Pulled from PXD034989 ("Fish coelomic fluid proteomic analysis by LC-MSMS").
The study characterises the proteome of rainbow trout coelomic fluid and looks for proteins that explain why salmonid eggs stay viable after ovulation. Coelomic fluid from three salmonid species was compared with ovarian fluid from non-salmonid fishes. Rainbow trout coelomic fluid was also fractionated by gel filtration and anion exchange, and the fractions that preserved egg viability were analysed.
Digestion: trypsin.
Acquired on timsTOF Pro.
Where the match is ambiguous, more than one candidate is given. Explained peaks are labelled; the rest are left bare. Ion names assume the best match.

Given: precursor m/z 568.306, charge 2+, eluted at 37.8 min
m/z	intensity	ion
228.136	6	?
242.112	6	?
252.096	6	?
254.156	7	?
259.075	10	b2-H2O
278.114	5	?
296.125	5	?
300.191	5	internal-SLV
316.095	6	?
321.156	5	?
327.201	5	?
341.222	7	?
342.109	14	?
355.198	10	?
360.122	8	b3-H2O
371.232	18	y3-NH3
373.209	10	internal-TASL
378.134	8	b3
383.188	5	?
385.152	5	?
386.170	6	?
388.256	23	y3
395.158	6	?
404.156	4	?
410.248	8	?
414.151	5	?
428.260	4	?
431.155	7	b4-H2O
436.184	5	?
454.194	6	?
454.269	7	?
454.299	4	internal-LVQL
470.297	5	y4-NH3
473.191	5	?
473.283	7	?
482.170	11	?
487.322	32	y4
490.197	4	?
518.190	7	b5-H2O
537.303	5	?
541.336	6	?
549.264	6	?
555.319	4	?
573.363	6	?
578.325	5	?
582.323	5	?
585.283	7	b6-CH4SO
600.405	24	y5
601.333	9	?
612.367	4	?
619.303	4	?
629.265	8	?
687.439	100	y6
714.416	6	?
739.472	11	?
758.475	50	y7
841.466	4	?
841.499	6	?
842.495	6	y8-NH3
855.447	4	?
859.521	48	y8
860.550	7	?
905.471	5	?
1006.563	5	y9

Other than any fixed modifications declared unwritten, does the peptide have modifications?
Yes, modified as follows: oxidation on M2.

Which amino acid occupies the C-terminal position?
That is lysine (K).

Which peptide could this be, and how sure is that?
EM(+15.99)TASLVQLK
How sure: 0.99